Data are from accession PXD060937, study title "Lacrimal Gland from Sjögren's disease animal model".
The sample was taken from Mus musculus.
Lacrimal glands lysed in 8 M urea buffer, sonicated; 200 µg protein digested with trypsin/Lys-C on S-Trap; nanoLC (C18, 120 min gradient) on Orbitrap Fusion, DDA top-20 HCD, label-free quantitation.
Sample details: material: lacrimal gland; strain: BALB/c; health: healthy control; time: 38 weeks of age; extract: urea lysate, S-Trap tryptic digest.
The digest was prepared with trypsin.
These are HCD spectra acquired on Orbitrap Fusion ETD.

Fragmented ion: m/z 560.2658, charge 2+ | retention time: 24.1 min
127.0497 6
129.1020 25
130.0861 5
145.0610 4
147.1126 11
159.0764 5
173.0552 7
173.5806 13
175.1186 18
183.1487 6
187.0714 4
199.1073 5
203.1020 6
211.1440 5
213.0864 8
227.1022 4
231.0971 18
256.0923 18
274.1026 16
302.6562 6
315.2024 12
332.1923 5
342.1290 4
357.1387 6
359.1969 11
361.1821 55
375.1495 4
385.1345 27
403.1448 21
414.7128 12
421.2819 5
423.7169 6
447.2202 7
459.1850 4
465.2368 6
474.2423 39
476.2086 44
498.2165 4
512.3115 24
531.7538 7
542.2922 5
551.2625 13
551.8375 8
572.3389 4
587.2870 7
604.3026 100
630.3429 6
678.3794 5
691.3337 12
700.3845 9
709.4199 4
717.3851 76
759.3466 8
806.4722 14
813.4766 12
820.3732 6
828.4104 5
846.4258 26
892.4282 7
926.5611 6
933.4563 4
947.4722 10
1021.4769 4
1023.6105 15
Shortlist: {"GDTEIKDGER": 0.99}
Mods: none
Chemical formula: C44H74N14O20
Share of listed intensity explained: 68%
Bond coverage: 8 of 9
Organism: Mus musculus
Neutral mass: 1118.517 Da
Specificity: one end was not made by the enzyme
Residues whose order the peaks leave open: G8-E9
Annotation: 604.3026 = y5 | 717.3851 = y6 | 361.1821 = y3 | 476.2086 = y4 | 474.2423 = y8^2 | 385.1345 = b4-18 | 846.4258 = y7 | 403.1448 = b4 | 175.1186 = y1 | 256.0923 = b3-18 | 231.0971 = int TE | 274.1026 = b3 | 551.2625 = precursor-18^2 | 414.7128 = y7-18^2 | 359.1969 = y6^2 | 947.4722 = y8 | 759.3466 = b7 | 213.0864 = int TE-18 | 173.0552 = b2 | 531.7538 = y9^2 | 203.1020 = int TE-28 | 465.2368 = y8-18^2 | 302.6562 = y5^2 | 423.7169 = y7^2 | 159.0764 = int GE-28 | 828.4104 = y7-18 | 187.0714 = int GE | 375.1495 = a4 | 145.0610 = a2 | 498.2165 = b5-18 | 459.1850 = y4-17